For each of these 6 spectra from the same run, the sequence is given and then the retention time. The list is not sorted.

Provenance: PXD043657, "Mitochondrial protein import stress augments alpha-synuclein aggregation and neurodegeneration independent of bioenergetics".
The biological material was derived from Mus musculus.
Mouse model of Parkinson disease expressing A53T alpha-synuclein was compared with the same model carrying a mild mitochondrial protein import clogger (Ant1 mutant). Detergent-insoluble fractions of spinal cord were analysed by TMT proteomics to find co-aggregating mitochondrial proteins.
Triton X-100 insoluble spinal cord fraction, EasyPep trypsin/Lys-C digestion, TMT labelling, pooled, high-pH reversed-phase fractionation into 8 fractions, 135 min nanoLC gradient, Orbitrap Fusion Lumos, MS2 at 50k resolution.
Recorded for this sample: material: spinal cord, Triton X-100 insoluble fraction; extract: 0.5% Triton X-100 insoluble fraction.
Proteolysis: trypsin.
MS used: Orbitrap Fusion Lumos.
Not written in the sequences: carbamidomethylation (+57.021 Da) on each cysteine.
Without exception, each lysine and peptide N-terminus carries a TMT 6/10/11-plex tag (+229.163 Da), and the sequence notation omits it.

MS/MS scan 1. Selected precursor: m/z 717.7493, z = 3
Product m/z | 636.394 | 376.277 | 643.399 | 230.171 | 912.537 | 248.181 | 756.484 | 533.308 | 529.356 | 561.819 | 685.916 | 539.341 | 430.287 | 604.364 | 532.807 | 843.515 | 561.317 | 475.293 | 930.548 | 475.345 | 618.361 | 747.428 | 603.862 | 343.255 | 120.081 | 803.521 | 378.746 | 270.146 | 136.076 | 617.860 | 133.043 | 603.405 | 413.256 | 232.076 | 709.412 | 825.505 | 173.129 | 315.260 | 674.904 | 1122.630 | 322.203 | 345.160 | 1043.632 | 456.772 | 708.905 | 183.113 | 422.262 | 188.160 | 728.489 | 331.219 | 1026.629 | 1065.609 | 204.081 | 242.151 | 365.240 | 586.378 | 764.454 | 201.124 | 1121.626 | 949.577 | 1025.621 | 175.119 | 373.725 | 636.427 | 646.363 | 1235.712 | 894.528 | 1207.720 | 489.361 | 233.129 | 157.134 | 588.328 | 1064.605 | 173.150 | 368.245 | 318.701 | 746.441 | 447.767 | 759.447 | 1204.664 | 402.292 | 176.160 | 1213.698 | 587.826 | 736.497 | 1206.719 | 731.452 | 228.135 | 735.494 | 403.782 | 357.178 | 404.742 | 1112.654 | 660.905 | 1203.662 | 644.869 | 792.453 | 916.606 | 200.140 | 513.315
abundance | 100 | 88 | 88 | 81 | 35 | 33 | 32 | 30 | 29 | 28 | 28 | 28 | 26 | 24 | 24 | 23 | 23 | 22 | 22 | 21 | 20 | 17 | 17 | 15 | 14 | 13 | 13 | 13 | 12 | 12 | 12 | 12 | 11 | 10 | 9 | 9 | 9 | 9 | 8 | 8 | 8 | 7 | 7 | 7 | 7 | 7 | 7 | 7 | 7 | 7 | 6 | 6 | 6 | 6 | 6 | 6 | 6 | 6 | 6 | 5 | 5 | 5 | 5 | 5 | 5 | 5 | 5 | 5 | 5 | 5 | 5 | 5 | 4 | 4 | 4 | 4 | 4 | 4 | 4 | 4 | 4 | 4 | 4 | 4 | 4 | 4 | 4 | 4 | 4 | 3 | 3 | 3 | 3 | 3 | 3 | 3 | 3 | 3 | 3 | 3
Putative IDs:
* TVVNISSLCALQPYK | secure
Annotated peaks: 376.277 [y1]; 539.341 [y2]; 636.394 [y3]; 318.701 [y3 2+]; 764.454 [y4]; 331.219 [b1]; 430.287 [b2]; 529.356 [b3]; 643.399 [b4]; 756.484 [b5]; 843.515 [b6]; 930.548 [b7]; 1043.632 [b8]; 1203.662 [b9]; 746.441 [y4-H2O]; 747.428 [y4-NH3]; 1204.664 [y8-NH3]; 825.505 [b6-H2O]; 912.537 [b7-H2O]; 1025.621 [b8-H2O]; 402.292 [a2]; 728.489 [a5]; 173.129 [int. IS-CO]; 183.113 [int. IS-H2O]; 200.140 [int. NI-CO]; 201.124 [int. IS]; 204.081 [int. CA-CO]; 228.135 [int. NI]; 232.076 [int. CA]; 242.151 [int. LQ]; 345.160 [int. LCA]; 133.043 [Imm-C(cam)]; 136.076 [Imm-Y]; 230.171 [cleaved tag]; 1026.629 [b8-H2O isotope]
Retention time: 105.2 min

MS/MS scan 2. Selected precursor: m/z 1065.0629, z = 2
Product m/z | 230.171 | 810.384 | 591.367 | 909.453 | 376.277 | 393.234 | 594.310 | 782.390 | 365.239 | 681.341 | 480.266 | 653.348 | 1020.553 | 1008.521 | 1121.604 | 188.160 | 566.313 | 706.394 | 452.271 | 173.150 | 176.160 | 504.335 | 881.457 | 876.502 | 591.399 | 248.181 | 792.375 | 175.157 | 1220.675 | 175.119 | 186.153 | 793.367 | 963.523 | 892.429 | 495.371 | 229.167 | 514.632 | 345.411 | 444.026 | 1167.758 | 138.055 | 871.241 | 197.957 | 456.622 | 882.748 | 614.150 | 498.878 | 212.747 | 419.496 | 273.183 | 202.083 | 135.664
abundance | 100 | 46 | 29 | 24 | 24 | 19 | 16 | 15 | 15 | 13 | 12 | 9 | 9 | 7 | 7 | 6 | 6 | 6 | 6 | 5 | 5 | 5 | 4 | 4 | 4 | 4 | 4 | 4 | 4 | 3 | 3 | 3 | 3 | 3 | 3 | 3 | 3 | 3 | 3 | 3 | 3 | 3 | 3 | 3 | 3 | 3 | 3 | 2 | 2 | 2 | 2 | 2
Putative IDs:
* YSNSEVVTGSGLDSQK | secure
Annotated peaks: 376.277 [y1]; 504.335 [y2]; 591.367 [y3]; 706.394 [y4]; 876.502 [y6]; 1020.553 [y8]; 1121.604 [y9]; 1220.675 [y10]; 393.234 [b1]; 480.266 [b2]; 594.310 [b3]; 681.341 [b4]; 810.384 [b5]; 909.453 [b6]; 1008.521 [b7]; 792.375 [b5-H2O]; 892.429 [b6-NH3]; 365.239 [a1]; 452.271 [a2]; 566.313 [a3]; 653.348 [a4]; 782.390 [a5]; 881.457 [a6]; 202.083 [int. SN]; 230.171 [cleaved tag]
Retention time: 75.3 min

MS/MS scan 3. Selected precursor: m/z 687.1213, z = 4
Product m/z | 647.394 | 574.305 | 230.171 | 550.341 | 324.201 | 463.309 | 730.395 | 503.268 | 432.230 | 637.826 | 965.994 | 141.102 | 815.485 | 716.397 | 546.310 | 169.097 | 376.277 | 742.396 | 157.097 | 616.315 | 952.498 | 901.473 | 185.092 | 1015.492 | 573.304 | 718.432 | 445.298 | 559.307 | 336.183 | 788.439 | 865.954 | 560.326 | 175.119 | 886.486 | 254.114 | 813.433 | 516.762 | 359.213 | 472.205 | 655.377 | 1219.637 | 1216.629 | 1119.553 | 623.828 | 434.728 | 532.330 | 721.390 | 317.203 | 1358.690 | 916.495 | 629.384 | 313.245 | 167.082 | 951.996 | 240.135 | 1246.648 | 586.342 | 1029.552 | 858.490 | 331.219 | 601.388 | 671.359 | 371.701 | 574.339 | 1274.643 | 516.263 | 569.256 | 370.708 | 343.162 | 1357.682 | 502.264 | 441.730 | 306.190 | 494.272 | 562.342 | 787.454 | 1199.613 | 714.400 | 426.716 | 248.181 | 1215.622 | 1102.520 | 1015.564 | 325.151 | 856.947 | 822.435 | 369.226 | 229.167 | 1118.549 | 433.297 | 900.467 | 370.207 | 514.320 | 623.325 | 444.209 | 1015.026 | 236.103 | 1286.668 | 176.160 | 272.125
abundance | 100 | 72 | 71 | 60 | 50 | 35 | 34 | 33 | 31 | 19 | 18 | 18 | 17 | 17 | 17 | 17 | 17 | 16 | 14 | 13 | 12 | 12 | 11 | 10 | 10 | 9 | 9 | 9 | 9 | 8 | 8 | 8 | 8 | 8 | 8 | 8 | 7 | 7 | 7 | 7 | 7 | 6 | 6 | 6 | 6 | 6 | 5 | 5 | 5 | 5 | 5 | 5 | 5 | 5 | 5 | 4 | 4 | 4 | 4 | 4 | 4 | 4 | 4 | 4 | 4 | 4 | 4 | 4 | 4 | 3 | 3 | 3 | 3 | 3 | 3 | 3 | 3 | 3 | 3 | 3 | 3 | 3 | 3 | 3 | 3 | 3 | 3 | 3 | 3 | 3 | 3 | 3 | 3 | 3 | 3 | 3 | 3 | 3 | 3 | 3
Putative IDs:
* SDAAPAASDSKPSSAEPAPSSK | secure
Annotated peaks: 376.277 [y1]; 463.309 [y2]; 550.341 [y3]; 647.394 [y4]; 324.201 [y4 2+]; 718.432 [y5]; 815.485 [y6]; 1015.564 [y8]; 317.203 [b1]; 432.230 [b2]; 503.268 [b3]; 574.305 [b4]; 671.359 [b5]; 742.396 [b6]; 813.433 [b7]; 900.467 [b8]; 1015.492 [b9]; 1102.520 [b10]; 730.395 [b11 2+]; 822.435 [b13 2+]; 865.954 [b14 2+]; 901.473 [b15 2+]; 965.994 [b16 2+]; 445.298 [y2-H2O]; 532.330 [y3-H2O]; 629.384 [y4-H2O]; 1029.552 [y17-NH3 2+]; 721.390 [b11-H2O 2+]; 856.947 [b14-H2O 2+]; 546.310 [a4]; 714.400 [a6]; 141.102 [int. AP-CO]; 157.097 [int. PS-CO]; 167.082 [int. PS-H2O]; 169.097 [int. AP]; 185.092 [int. PS]; 240.135 [int. AAP]; 254.114 [int. PSS-H2O]; 272.125 [int. PSS]; 343.162 [int. PSSA]; 472.205 [int. PSSAE]; 560.326 [int. DSK]; 569.256 [int. PSSAEP]; 230.171 [cleaved tag]
Retention time: 55.5 min

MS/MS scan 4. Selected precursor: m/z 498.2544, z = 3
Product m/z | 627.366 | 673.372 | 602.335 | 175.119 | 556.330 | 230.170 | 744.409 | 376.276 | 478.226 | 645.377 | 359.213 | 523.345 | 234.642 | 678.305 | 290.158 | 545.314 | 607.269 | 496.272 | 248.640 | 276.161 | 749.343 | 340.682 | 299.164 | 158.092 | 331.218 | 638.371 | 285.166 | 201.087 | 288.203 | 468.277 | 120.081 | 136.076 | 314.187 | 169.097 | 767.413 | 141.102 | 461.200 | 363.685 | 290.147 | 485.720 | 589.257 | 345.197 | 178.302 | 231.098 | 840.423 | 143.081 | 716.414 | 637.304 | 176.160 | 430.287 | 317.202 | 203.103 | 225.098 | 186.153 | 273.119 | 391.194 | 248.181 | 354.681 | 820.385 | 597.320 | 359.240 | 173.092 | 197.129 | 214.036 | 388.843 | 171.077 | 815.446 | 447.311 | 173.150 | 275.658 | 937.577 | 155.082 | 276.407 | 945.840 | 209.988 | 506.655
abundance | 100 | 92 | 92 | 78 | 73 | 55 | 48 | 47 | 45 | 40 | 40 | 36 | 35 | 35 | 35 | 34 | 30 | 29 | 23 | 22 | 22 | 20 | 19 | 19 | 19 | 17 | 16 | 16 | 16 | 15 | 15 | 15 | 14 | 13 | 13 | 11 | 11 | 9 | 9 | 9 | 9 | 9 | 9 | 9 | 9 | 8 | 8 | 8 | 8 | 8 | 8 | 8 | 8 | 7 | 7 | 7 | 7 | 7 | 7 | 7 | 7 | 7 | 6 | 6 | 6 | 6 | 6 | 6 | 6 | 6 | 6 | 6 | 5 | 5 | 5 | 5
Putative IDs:
* SLDGAAAAESTDR | secure
Annotated peaks: 175.119 [y1]; 290.147 [y2]; 391.194 [y3]; 478.226 [y4]; 607.269 [y5]; 678.305 [y6]; 749.343 [y7]; 820.385 [y8]; 317.202 [b1]; 430.287 [b2]; 545.314 [b3]; 602.335 [b4]; 673.372 [b5]; 744.409 [b6]; 815.446 [b7]; 158.092 [y1-NH3]; 273.119 [y2-NH3]; 461.200 [y4-NH3]; 589.257 [y5-H2O]; 645.377 [a5]; 716.414 [a6]; 230.170 [cleaved tag]
Retention time: 43.3 min

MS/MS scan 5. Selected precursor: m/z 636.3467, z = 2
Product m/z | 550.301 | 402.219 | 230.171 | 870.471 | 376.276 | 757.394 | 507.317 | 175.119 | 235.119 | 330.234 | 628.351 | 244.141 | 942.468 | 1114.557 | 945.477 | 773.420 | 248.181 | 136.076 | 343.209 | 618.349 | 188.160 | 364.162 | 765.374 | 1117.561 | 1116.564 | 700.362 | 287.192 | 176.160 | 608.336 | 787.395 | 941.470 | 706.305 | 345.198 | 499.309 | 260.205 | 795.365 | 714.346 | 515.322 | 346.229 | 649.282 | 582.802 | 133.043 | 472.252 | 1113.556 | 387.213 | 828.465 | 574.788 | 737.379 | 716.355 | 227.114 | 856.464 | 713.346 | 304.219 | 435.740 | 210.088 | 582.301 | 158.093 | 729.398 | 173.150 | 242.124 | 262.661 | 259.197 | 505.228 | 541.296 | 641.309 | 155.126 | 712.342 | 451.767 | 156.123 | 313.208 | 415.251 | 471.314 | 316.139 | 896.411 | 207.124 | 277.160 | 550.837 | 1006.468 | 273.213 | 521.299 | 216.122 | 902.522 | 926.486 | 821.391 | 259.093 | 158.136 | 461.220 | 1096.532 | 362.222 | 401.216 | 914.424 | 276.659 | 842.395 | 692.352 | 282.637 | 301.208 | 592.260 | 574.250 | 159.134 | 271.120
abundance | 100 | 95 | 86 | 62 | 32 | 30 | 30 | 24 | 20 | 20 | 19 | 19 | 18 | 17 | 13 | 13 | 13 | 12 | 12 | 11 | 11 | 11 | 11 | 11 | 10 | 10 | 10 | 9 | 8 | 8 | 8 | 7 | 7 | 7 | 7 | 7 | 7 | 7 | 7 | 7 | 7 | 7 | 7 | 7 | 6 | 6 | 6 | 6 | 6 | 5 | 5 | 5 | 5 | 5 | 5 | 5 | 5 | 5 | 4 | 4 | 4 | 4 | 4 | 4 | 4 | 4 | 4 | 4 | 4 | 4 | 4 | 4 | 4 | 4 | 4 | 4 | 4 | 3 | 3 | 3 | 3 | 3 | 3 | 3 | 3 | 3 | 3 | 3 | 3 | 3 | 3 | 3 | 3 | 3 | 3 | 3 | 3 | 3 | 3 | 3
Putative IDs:
* GDPHEMK | probable
Annotated peaks: 376.276 [y1]; 507.317 [y2]; 773.420 [y4]; 387.213 [y4 2+]; 870.471 [y5]; 435.740 [y5 2+]; 287.192 [b1]; 402.219 [b2]; 765.374 [b5]; 896.411 [b6]; 618.349 [y3-H2O]; 259.197 [a1]; 737.379 [a5]; 364.162 [int. PHE]; 230.171 [cleaved tag]
Retention time: 28.1 min

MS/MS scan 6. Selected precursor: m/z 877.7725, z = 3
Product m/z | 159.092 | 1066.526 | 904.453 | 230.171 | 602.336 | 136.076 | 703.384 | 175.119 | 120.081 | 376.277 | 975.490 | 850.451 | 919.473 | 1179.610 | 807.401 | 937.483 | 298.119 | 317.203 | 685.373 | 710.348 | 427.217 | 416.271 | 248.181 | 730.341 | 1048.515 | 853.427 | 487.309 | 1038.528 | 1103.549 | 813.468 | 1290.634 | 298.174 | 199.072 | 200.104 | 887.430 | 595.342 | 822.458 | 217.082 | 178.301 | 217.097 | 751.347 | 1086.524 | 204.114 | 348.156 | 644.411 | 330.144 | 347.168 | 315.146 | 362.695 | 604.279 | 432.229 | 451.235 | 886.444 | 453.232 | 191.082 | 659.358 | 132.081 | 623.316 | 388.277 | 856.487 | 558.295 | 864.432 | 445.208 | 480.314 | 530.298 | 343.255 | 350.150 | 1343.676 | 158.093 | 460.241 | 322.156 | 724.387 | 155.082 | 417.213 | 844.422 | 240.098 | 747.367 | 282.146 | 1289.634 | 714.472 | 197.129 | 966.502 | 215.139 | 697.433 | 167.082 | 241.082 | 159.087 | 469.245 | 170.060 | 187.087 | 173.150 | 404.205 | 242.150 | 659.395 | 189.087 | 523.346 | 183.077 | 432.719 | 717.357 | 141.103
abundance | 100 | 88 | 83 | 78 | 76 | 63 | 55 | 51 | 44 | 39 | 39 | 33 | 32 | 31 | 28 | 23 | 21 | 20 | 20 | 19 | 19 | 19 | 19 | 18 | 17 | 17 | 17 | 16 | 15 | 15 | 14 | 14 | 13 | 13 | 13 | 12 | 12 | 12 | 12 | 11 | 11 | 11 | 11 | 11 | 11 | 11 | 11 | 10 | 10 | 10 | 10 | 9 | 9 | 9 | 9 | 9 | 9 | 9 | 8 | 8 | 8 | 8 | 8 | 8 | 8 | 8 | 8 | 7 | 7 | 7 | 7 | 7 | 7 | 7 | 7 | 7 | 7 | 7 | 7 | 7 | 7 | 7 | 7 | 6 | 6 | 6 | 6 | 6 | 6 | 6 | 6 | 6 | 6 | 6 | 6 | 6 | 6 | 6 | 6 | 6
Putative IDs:
* SVADTFSELYWQAPPSYLGDR | secure
Annotated peaks: 175.119 [y1]; 347.168 [y3]; 623.316 [y5]; 710.348 [y6]; 807.401 [y7]; 404.205 [y7 2+]; 904.453 [y8]; 975.490 [y9]; 1103.549 [y10]; 1289.634 [y11]; 317.203 [b1]; 416.271 [b2]; 487.309 [b3]; 602.336 [b4]; 703.384 [b5]; 850.451 [b6]; 937.483 [b7]; 1066.526 [b8]; 1179.610 [b9]; 158.093 [y1-NH3]; 330.144 [y3-NH3]; 886.444 [y8-H2O]; 887.430 [y8-NH3]; 1086.524 [y10-NH3]; 685.373 [b5-H2O]; 919.473 [b7-H2O]; 1048.515 [b8-H2O]; 388.277 [a2]; 822.458 [a6]; 1038.528 [a8]; 189.087 [int. DT-CO]; 199.072 [int. DT-H2O]; 200.104 [int. QA]; 217.082 [int. DT]; 282.146 [int. PPS]; 315.146 [int. WQ]; 322.156 [int. YW-CO]; 348.156 [int. PSY]; 350.150 [int. YW]; 445.208 [int. PPSY]; 558.295 [int. PPSYL]; 120.081 [Imm-F]; 136.076 [Imm-Y]; 159.092 [Imm-W]; 230.171 [cleaved tag]
Retention time: 119.2 min